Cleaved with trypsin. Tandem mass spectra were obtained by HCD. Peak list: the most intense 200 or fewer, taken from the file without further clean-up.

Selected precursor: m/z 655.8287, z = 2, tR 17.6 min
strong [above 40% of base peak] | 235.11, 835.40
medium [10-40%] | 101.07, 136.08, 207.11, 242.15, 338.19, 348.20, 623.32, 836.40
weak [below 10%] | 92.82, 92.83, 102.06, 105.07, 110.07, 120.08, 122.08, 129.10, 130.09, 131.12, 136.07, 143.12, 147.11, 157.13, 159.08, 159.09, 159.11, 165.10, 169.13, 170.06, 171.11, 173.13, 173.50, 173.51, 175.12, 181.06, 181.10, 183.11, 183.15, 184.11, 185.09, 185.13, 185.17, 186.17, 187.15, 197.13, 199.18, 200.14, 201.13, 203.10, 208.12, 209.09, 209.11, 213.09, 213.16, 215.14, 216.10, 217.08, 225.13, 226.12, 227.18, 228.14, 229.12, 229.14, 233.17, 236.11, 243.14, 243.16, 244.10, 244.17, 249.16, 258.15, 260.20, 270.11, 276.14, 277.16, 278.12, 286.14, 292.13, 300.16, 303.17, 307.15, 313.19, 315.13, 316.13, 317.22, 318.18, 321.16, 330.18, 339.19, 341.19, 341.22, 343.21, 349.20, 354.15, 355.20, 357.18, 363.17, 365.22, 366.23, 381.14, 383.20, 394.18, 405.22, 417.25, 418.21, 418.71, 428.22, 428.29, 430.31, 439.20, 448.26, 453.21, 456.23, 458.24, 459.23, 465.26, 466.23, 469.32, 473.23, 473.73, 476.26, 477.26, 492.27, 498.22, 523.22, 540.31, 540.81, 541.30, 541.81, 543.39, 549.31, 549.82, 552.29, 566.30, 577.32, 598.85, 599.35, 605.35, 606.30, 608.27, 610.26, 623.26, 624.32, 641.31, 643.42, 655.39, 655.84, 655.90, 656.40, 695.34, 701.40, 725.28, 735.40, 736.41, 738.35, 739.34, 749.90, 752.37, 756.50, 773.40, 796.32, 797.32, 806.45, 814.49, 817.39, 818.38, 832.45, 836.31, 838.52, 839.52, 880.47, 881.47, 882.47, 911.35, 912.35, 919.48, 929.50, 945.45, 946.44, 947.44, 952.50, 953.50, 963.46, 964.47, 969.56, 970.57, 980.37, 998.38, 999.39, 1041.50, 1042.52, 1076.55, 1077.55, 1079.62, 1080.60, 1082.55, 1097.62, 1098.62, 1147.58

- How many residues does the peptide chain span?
  11 residues long.

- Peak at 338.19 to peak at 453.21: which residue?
  The match is aspartate (D): gap 115.02, residue mass 115.03.

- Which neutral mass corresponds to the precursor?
  Multiplying (m/z − 1.00728) by 2 gives a neutral mass of 1309.643 Da.

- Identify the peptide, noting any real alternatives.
  YALQPDGLDYR
Posterior probability: 0.99

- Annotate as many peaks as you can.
  101.07 = Imm-Q | 136.08 = Imm-Y | 143.12 = internal GL-CO | 157.13 = internal AL-CO | 171.11 = internal GL | 175.12 = y1 | 185.09 = internal PD-CO | 185.13 = internal AL | 201.13 = internal LD-CO | 207.11 = a2 | 208.12 = a2 13C | 213.09 = internal PD | 226.12 = internal QP | 229.12 = internal LD | 235.11 = b2 | 236.11 = b2 13C | 242.15 = internal LQ | 243.16 = internal LQ 13C | 270.11 = internal PDG | 286.14 = internal DGL | 313.19 = internal ALQ | 321.16 = y2-NH3 | 330.18 = b3-H2O | 338.19 = y2 | 339.19 = y2 13C | 348.20 = b3 | 349.20 = b3 13C | 383.20 = internal PDGL | 418.21 = y7^2 | 418.71 = y7^2 13C | 448.26 = a4 | 453.21 = y3 | 458.24 = b4-H2O | 459.23 = b4-NH3 | 473.23 = y8-H2O^2 | 473.73 = y8-H2O^2 13C | 476.26 = b4 | 477.26 = b4 13C | 498.22 = internal PDGLD | 566.30 = y4 | 606.30 = y5-NH3 | 623.32 = y5 | 624.32 = y5 13C | 738.35 = y6 | 817.39 = y7-H2O | 818.38 = y7-NH3 | 835.40 = y7 | 836.40 = y7 13C | 945.45 = y8-H2O | 946.44 = y8-NH3 | 947.44 = y8-NH3 13C | 963.46 = y8 | 964.47 = y8 13C | 1076.55 = y9 | 1077.55 = y9 13C | 1147.58 = y10

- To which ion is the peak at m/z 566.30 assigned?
  m/z 566.30 = y4; the last 4 residues (LDYR), charge 1+.

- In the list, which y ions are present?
  y1, y2, y3, y4, y5, y6, y7, y8, y9 and y10.

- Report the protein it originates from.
  Carbamoyl phosphate synthase arginine-specific large chain (CPA2, P03965), residues 304 to 314.